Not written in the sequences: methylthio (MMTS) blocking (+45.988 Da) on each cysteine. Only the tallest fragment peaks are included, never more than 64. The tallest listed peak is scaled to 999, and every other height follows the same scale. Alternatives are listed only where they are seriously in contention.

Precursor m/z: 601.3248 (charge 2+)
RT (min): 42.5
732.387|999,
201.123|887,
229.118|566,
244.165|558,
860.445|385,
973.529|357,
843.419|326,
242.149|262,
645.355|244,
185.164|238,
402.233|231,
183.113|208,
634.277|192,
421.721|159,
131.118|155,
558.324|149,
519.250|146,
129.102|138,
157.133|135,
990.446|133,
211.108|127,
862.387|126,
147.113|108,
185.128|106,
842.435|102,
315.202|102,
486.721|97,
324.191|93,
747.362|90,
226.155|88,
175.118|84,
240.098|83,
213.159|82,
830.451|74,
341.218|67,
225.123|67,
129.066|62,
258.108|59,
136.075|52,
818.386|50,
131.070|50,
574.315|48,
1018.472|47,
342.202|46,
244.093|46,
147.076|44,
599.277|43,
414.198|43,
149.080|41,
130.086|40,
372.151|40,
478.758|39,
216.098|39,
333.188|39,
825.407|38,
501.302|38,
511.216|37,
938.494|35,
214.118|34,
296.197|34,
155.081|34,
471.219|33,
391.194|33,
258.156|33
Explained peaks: 129.102: y1-H2O, 130.086: y1-NH3, 147.113: y1, 185.164: int. VL-CO, 201.123: a2, 211.108: b2-H2O, 213.159: int. VL, 216.098: int. QS, 226.155: y2-H2O, 229.118: b2, 242.149: int. LQ, 244.165: y2, 315.202: y3, 324.191: b3-H2O, 341.218: int. VLQ, 342.202: b3, 402.233: y4, 421.721: y9-H2O++, 478.758: y10-NH3++, 501.302: y5, 558.324: y6, 645.355: y7, 732.387: y8, 842.435: y9-H2O, 843.419: y9-NH3, 860.445: y9, 973.529: y10
Top hit: EVLQSSGVSAPK 0.99
Formula: C51H88N14O19; Precursor mass error: +0.0 ppm; Intensity explained: 71%; Bonds covered: 10 of 11; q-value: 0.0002; Neutral mass: 1200.635 Da

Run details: Species: Marchantia polymorpha. Digest: trypsin. Instrument and fragmentation method: Orbitrap Exploris 480, HCD.